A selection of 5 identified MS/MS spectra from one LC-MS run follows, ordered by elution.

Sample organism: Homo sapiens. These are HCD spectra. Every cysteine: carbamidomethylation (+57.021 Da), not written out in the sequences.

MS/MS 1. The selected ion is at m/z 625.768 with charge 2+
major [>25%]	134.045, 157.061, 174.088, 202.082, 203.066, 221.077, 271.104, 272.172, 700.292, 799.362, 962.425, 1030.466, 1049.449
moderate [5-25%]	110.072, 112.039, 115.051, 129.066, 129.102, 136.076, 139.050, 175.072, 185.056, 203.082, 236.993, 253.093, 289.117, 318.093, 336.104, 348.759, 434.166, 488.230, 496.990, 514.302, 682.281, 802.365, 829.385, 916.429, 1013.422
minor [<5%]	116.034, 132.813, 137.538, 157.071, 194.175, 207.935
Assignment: NSSYVHGGLDSN[Deamidated] 0.99
Peak labels:
immonium H: 110.072
int GG: 115.051
y1-H2O: 116.034
y1: 134.045
immonium Y: 136.076
int SS-H2O: 157.061
a2: 174.088
int SS: 175.072
b2-NH3: 185.056
b2: 202.082
y2-H2O: 203.066
y2: 221.077
b3-H2O: 271.104
b3: 289.117
y3-H2O: 318.093
y3: 336.104
b4-H2O: 434.166
y7-H2O: 682.281
y7: 700.292
y8: 799.362
y9: 962.425
b10: 1030.466
y10: 1049.449

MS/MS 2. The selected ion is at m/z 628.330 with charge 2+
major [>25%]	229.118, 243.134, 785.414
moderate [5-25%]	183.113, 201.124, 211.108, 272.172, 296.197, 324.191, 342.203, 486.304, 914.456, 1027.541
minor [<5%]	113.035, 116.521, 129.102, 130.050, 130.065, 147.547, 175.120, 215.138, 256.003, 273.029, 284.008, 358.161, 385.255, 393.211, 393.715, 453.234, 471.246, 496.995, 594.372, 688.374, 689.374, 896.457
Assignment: EVIEPSDTLPR 0.99
Peak labels:
y1: 175.120
a2: 201.124
b2-H2O: 211.108
int TL: 215.138
b2: 229.118
int IE: 243.134
y2: 272.172
b3-H2O: 324.191
b3: 342.203
y3: 385.255
y7 2+: 393.211
b4-H2O: 453.234
b4: 471.246
y4: 486.304
y7: 785.414
y8: 914.456
y9: 1027.541

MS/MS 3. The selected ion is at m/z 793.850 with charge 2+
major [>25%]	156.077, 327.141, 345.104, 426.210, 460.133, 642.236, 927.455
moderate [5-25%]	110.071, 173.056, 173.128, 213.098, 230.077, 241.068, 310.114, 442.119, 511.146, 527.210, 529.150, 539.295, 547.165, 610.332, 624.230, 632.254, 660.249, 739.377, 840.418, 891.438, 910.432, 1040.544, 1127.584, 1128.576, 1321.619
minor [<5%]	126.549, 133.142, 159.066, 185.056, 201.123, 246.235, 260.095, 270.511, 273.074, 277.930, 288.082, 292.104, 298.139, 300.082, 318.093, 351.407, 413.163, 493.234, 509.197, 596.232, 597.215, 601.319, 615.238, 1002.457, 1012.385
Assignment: DGGDDSISTEALVNGH 0.99
Peak labels:
immonium H: 110.071
y1: 156.077
b2: 173.056
int SI-CO: 173.128
int SI: 201.123
y2: 213.098
b3: 230.077
int GDD: 288.082
int DDS-H2O: 300.082
y3-NH3: 310.114
int DDS: 318.093
y3: 327.141
b4: 345.104
y4: 426.210
b5-H2O: 442.119
b5: 460.133
b6-H2O: 529.150
y5: 539.295
b6: 547.165
y6: 610.332
a7: 632.254
b7-H2O: 642.236
b7: 660.249
y7: 739.377
y8: 840.418
y9-NH3: 910.432
y9: 927.455
y10: 1040.544
y11: 1127.584

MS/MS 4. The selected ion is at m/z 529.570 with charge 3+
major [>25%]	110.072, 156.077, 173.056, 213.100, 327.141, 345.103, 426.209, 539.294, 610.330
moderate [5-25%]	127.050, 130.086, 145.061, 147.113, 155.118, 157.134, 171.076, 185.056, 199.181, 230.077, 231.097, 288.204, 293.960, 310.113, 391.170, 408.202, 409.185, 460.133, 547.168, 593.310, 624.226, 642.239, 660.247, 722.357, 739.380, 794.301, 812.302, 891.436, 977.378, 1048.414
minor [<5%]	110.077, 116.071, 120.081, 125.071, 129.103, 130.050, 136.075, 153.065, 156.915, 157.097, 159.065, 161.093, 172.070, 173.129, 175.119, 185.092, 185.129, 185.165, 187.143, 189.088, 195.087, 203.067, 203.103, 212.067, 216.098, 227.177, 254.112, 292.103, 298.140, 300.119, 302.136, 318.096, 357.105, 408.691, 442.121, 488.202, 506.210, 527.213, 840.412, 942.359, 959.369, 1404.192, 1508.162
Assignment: DGGDDSISTEALVNGH 0.99
Peak labels:
immonium H: 110.072
a2: 145.061
y1: 156.077
int AL-CO: 157.134
int ST-CO: 161.093
int ST-H2O: 171.076
int NG: 172.070
b2: 173.056
int DS-H2O: 185.056
int AL: 185.129
int ST: 189.088
y2-H2O: 195.087
int DS: 203.067
int TE-CO: 203.103
b3-H2O: 212.067
y2: 213.100
b3: 230.077
int TE: 231.097
int TEA: 302.136
y3-NH3: 310.113
int DDS: 318.096
y3: 327.141
b4: 345.103
y4-H2O: 408.202
y4-NH3: 409.185
y4: 426.209
b5-H2O: 442.121
b5: 460.133
y5: 539.294
b6: 547.168
y6-NH3: 593.310
y6: 610.330
b7-H2O: 642.239
b7: 660.247
y7-NH3: 722.357
y7: 739.380
y8: 840.412
b10-H2O: 959.369
b10: 977.378
b11: 1048.414

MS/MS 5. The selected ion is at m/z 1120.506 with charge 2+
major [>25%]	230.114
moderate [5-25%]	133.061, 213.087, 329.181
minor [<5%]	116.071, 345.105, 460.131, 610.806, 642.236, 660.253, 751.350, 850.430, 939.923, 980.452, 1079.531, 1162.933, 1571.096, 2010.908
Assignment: DGGDDSISTEALVNGHANSAVPN 0.90
Peak labels:
y1: 133.061
y2-NH3: 213.087
y2: 230.114
y3: 329.181
b4: 345.105
b5: 460.131
b7-H2O: 642.236
b7: 660.253
y10: 980.452
y11: 1079.531
b21: 2010.908